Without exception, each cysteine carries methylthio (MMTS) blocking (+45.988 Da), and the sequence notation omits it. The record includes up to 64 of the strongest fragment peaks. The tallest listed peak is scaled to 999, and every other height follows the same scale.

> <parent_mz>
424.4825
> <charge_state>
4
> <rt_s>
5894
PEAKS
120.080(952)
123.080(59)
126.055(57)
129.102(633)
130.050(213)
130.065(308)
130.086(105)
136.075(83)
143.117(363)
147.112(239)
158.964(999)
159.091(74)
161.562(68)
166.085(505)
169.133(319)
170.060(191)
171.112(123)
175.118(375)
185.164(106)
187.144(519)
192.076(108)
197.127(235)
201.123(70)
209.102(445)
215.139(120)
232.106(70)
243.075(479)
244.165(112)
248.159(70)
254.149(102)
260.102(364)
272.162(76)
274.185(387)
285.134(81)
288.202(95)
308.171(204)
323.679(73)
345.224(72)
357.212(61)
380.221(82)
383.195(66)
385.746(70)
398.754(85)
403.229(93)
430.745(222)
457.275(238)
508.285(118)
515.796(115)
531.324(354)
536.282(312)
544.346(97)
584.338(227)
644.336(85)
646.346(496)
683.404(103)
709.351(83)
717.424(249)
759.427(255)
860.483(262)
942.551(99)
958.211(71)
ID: AHVDLEGLTLDKEVR, 99%
Monoisotopic mass: 1693.8999 Da; Precursor mass error: +0.6 ppm; Share of listed intensity explained: 30%; Cleavages seen: 11 of 14; Source protein: Argininosuccinate synthase (ARG1, P22768); Residues: 296-310; Species: Saccharomyces cerevisiae; Observed mass: 1693.901 Da; Order not fixed by the main ion series: A1-H2, D4-L5, G7-L8
Labelled peaks: 175.118 (y1), 209.102 (b2), 254.149 (internal GLT-H2O), 272.162 (internal GLT), 274.185 (y2), 308.171 (b3), 323.679 (y5²⁺), 357.212 (internal LDK), 380.221 (y6²⁺), 403.229 (y3), 430.745 (y7²⁺), 508.285 (a5), 515.796 (y9²⁺), 531.324 (y4), 536.282 (b5), 646.346 (y5), 759.427 (y6), 860.483 (y7)

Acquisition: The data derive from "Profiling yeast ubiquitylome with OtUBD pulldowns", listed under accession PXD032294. The sample under study is from Saccharomyces cerevisiae. Sample conditions: material: whole cell lysate, affinity pulldown eluate; medium: YPD; time: mid-exponential phase. Digestion protease: trypsin. What were the spectra measured on? Q Exactive.